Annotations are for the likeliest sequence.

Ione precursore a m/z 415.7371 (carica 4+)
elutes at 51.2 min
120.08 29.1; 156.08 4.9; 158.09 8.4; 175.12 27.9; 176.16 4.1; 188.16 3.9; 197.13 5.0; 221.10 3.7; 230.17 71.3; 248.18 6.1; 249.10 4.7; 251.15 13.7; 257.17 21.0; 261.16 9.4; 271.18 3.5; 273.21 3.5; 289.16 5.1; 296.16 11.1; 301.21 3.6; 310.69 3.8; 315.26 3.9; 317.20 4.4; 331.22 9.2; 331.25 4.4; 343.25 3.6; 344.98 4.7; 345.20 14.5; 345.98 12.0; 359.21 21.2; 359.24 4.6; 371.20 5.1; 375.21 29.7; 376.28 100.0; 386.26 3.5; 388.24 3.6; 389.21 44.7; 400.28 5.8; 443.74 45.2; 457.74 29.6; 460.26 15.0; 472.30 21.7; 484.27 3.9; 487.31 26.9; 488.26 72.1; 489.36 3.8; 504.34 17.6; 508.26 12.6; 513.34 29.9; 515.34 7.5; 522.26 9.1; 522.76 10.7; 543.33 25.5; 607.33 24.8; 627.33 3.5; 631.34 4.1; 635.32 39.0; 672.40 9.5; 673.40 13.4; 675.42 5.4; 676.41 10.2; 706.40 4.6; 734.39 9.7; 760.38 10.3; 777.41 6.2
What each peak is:
376.28,y1 +K[TMT6plex]
504.34,y2 +Q
345.20,b1 +[TMT6plex]-D
251.15,b2 2+ +R
777.41,b4 +FE
389.21,b4 2+
457.74,b5 2+ +H
522.26,b6 2+ +E
487.31,y2-NH3
484.27,b2-NH3
631.34,b3-NH3
760.38,b4-NH3
317.20,a1
120.08,immonium F
230.17,intact tag
522.76,b6 2+ isotope
Best hit: [TMT6plex]-DRFEHELQK[TMT6plex], 99%
Modifications: a TMT 6/10/11-plex tag on the N-terminus and a TMT 6/10/11-plex tag on K9
Calculated mass: 1658.9146 Da
Precursor mass error: +2.8 ppm
Bond coverage: 7 of 8
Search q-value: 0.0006
From protein: Microtubule cross-linking factor 3 (Mtcl3, Q6NZL0)
Residues: 549-557
Observed mass: 1658.919 Da
Stretches of unproven order: F3-E4

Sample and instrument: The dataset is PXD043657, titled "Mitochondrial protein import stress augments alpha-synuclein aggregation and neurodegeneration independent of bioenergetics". Taxon: Mus musculus. Sample conditions: material: spinal cord, Triton X-100 insoluble fraction; extract: 0.5% Triton X-100 insoluble fraction. Digest: trypsin. MS/MS acquired on Orbitrap Fusion Lumos.